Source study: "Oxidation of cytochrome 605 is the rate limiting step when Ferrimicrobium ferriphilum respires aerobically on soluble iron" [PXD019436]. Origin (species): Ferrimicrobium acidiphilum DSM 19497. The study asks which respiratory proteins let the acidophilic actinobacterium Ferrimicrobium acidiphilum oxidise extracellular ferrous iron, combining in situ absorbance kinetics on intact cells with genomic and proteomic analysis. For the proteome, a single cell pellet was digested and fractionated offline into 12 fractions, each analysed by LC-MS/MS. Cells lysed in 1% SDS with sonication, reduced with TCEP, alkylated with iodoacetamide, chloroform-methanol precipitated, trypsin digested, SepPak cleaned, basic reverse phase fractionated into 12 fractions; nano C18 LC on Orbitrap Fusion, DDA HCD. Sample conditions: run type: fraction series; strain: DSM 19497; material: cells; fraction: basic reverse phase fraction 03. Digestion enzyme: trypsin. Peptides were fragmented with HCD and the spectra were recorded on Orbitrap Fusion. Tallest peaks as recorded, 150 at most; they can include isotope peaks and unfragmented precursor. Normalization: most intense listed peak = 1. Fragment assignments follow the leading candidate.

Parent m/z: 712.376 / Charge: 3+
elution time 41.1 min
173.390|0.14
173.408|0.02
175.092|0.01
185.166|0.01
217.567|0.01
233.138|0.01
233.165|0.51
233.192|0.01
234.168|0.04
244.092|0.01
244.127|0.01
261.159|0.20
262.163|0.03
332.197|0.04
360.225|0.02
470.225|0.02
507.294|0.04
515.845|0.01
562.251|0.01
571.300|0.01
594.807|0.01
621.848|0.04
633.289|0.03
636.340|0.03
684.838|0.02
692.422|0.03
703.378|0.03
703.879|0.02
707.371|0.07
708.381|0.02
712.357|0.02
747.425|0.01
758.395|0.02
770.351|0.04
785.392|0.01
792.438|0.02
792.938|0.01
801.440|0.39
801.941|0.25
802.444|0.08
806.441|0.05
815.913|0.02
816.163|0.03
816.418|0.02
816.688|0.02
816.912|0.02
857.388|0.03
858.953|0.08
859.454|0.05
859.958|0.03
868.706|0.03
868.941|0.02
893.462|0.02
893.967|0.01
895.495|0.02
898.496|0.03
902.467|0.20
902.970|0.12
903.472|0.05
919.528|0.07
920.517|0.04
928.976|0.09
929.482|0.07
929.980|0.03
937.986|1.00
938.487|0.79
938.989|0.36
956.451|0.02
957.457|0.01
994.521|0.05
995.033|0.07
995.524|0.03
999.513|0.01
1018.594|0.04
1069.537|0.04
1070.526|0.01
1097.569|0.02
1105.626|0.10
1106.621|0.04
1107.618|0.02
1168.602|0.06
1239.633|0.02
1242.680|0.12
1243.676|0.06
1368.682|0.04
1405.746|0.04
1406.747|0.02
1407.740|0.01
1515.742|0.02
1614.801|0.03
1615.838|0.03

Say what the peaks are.
233.165 → a2+
234.168 → a2+ isotope
244.127 → y2-NH3+
261.159 → b2+
262.163 → b2+ isotope
332.197 → b3+
360.225 → y3+
507.294 → y4+
621.848 → y11++
636.340 → y5+
703.378 → y12++
703.879 → y12++ isotope
707.371 → y6+
792.438 → y14-H2O++
792.938 → y14-H2O++ isotope
801.440 → y14++
801.941 → y14++ isotope
802.444 → y14++ 2nd isotope
806.441 → y7+
858.953 → y15++
859.454 → y15++ isotope
859.958 → y15++ 2nd isotope
893.462 → y16-H2O++
893.967 → y16-H2O++ isotope
902.467 → y16++
902.970 → y16++ isotope
903.472 → y16++ 2nd isotope
919.528 → y8+
928.976 → b17-H2O++
929.482 → b17-H2O++ isotope
929.980 → b17-H2O++ 2nd isotope
937.986 → b17++
938.487 → b17++ isotope
938.989 → b17++ 2nd isotope
994.521 → y18++
1018.594 → y9+
1105.626 → y10+
1106.621 → y10+ isotope
1107.618 → y10+ 2nd isotope
1242.680 → y11+
1243.676 → y11+ isotope
1405.746 → y12+
1406.747 → y12+ isotope
1407.740 → y12+ 2nd isotope

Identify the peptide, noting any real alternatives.
FIASDPVYHSVLVAQ(+0.98)FVNK
P(correct): 95%

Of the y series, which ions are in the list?
y3, y4, y5, y6, y7, y8, y9, y10, y11, y12, y14, y15, y16 and y18.

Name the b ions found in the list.
b2, b3 and b17.

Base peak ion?
The peak at m/z 937.986 is the ion b17++, which here means the first 17 residues (FIASDPVYHSVLVAQFV), charge 2+.